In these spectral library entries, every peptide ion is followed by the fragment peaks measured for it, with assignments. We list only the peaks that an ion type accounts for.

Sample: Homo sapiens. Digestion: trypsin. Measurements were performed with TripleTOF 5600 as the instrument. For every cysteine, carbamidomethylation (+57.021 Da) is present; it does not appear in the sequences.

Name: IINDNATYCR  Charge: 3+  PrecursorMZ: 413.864
670.301:0.084 y5|641.334:0.133 b6|599.271:0.455 y4|570.278:0.225 b5|554.749:0.110 y9-18(2+)|553.259:0.113 b5-17|498.216:1.000 y3|456.254:0.116 b4|
335.159:0.214 y2|318.120:0.109 y2-17|227.180:0.108 b2|199.183:0.310 a2|175.117:0.164 y1|86.097:0.438 imm L/I
Estimated confidence: 99%